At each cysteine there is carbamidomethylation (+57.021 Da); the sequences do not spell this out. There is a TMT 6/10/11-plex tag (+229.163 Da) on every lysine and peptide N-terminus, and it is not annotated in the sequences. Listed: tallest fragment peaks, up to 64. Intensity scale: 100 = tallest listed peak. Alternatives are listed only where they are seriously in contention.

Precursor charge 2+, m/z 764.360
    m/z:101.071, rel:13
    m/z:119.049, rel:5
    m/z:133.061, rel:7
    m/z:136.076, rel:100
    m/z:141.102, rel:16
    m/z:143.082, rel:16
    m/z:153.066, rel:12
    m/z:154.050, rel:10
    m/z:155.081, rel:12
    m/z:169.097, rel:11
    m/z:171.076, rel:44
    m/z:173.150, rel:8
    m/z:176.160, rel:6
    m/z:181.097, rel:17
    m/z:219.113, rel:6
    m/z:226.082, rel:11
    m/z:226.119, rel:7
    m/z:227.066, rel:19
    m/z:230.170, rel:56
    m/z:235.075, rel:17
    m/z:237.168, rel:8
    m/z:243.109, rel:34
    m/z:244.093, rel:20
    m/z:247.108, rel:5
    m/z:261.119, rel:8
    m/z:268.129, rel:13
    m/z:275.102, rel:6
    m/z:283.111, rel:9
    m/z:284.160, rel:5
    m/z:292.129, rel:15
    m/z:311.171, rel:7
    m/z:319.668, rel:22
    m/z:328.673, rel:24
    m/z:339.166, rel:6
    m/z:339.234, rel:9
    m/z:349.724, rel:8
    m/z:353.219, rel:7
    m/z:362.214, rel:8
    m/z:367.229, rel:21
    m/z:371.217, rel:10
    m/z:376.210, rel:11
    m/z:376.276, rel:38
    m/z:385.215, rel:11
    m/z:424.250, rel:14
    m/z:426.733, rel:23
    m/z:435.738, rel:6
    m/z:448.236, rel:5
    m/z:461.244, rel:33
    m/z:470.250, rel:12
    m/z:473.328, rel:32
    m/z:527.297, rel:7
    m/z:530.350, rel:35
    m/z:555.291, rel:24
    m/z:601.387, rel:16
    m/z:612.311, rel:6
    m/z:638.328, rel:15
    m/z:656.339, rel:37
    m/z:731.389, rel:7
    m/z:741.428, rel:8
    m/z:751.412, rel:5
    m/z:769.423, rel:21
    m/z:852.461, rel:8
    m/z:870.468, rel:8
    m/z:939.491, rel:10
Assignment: HGMTLTSM(ox)YQN - 99%
Modified residues: oxidation on M8; Monoisotopic mass: 1526.7060 Da; Bonds covered: 8 of 10; Source protein: Transforming growth factor-beta-induced protein ig-h3 (TGFBI, Q15582); Position in protein: 187-197; Organism: Homo sapiens; Precursor neutral mass: 1526.705 Da; Termini: one end was not made by the enzyme; Order not fixed by the main ion series: S7-Y9
Annotation:
Q immonium 101.071
y1 133.061
Y immonium 136.076
cleaved tag 230.170
y2-H2O 243.109
y2-NH3 244.093
y2 261.119
a1 339.234
b1 367.229
b5-H2O++ 376.210
b5++ 385.215
b2 424.250
b6-H2O++ 426.733
b6++ 435.738
b7-H2O++ 470.250
a3 527.297
b3 555.291
b4-H2O 638.328
b4 656.339
a5 741.428
b5-H2O 751.412
b5 769.423
b6-H2O 852.461
b6 870.468
b7-H2O 939.491

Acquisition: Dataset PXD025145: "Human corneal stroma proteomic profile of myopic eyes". Organism(s): Homo sapiens. Sample details: run type: fraction series; material: corneal stroma tissue (surgical lenticule); clinical group: myopia; tmt channels: low myopia (3 pools) and high myopia (3 pools); fraction: fraction 5. Proteolysis was carried out with trypsin. MS/MS on Q Exactive, fragmentation by HCD.